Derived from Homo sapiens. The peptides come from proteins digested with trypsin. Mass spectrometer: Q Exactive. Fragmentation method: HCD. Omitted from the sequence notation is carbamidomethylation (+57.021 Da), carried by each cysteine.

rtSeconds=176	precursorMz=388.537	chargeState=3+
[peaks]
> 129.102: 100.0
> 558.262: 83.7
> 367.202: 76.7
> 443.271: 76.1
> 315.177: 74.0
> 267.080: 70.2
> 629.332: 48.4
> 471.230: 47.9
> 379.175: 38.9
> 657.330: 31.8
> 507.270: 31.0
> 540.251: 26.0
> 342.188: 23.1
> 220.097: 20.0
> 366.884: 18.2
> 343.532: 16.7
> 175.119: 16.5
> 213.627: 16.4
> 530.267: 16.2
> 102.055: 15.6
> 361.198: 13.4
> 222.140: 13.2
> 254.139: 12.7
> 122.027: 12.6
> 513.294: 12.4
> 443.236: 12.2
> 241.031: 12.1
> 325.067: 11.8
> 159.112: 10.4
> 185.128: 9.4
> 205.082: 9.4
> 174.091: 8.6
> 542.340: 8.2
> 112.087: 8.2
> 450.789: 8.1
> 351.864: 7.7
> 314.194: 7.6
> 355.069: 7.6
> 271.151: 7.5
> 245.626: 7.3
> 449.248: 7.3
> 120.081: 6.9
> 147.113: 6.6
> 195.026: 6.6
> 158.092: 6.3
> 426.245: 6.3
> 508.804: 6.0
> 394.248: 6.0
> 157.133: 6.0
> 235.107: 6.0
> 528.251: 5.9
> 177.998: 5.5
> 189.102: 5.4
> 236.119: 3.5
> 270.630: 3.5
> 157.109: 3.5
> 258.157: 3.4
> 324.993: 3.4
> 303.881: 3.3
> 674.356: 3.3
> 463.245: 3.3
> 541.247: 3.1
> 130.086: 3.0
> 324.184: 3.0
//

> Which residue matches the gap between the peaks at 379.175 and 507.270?
The step is 128.095; lysine (K) has residue mass 128.095 and matches it.

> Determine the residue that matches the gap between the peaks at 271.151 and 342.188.
The gap is 71.037, which matches alanine (A), residue mass 71.037.

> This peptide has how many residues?
10 amino acid residues.

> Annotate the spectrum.
175.12 = y1 +R, 379.18 = y3 +GM(+15.99), 507.27 = y4 +K, 254.14 = y4 2+, 271.15 = b2 +RN, 342.19 = b3 +A, 471.23 = b4 +E, 236.12 = b4 2+, 558.26 = b5 +S, 657.33 = b6 +V, 157.11 = y1-H2O, 158.09 = y1-NH3, 258.16 = y2-CH4SO, 315.18 = y3-CH4SO, 443.27 = y4-CH4SO, 222.14 = y4-CH4SO 2+, 245.63 = y4-NH3 2+, 542.34 = y5-CH4SO, 540.25 = b5-H2O, 270.63 = b5-H2O 2+, 314.19 = a3, 443.24 = a4, 530.27 = a5, 629.33 = a6, 367.20 = precursor-CH4SO 3+, 102.06 = imm. E, 112.09 = imm. R-NH3

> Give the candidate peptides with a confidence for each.
RNAESVKGM(+15.99)R
Estimated confidence: 99%

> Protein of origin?
Myosin-6 (MYH6, P13533), residues 1834 to 1843 (not unique: other genes encoding it, 1).

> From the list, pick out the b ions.
b2, b3, b4, b5 and b6.

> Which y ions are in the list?
y1, y3 and y4.